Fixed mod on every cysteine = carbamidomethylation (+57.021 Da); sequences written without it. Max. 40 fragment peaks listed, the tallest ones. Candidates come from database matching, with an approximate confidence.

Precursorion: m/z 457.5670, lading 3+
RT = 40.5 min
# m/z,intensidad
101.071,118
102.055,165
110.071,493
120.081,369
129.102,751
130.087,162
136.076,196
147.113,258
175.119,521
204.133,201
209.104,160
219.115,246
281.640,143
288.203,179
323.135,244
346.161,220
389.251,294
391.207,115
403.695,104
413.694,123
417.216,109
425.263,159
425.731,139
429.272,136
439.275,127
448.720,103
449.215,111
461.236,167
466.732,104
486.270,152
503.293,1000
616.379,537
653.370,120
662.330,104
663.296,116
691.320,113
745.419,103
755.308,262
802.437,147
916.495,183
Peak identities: Imm-E = 102.06, Imm-H = 110.07, y1 = 175.12, internal AH = 209.10, a2 = 219.12, y2 = 288.20, y3 = 389.25, b4-CH4SO = 391.21, y4-NH3 = 486.27, y4 = 503.29, y5 = 616.38, b7-CH4SO = 691.32, y6 = 745.42, b7 = 755.31, y7 = 802.44, y8 = 916.50
Rank 1: M[Oxidation]VAHNGEINTLR
Conf.: firm, 99%
Other candidates: none
Modified residues: oxidation on M1
Precursor mass error: +1.4 ppm
Matched intensity: 52%
Bond coverage: 8 of 11
Neutral mass: 1369.679 Da

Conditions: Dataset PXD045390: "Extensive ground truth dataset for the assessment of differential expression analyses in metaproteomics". The peptides come from proteins digested with trypsin. Instrument = Orbitrap Exploris 480; fragmentation = HCD.